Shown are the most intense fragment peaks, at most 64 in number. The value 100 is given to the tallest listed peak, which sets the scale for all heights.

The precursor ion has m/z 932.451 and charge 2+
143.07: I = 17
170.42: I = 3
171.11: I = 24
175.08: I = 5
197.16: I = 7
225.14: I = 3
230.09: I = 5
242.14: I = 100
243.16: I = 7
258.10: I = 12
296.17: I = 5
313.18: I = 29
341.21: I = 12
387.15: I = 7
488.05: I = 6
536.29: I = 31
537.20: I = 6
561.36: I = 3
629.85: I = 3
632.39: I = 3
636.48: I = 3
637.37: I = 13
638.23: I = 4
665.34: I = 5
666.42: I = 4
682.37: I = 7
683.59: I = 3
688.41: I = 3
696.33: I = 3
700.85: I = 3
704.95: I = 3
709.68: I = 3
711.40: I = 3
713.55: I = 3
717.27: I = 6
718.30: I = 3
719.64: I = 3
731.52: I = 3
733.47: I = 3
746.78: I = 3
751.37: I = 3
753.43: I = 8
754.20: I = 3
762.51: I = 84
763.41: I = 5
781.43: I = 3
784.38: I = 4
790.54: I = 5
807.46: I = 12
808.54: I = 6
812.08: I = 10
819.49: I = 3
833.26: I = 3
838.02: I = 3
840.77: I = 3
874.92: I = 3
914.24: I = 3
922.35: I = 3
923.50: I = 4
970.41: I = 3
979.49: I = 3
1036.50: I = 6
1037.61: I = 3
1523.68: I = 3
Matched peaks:
mz,ion
175.08,y(1)
536.29,y(4)
637.37,y(5)
807.46,y(7)
922.35,y(8)
979.49,y(9)
1036.50,y(10)
1523.68,y(14)
762.51,y(14) 2+
812.08,y(15) 2+
171.11,b(2)
242.14,b(3)
341.21,b(4)
258.10,y(2)-H2O
733.47,y(6)-NH3
225.14,b(3)-NH3
143.07,a(2)
313.18,a(4)
923.50,p-H2O 2+
537.20,y(4) isotope
638.23,y(5) isotope
808.54,y(7) isotope
1037.61,y(10) isotope
Leading candidate: AVAVPC[Carbamidomethyl]ETGGDGLTPYTR
Probability: 0.99
PTMs: carbamidomethylation on C6; Elemental formula: C79H126N22O28S; Theoretical neutral mass: 1862.8833 Da; Share of listed intensity explained: 71%; Backbone bonds with an ion: 10 of 17; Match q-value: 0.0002; Measured neutral mass: 1862.887 Da

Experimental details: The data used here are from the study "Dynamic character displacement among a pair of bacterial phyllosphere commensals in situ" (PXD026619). Species listed for the study: Rhizobium sp. Leaf68 and Sphingomonas sp. Leaf257. Digestion protease: trypsin. MS2 spectra: HCD, acquired on Orbitrap Fusion. Fragments were measured at unit resolution, so match them within 0.5 m/z.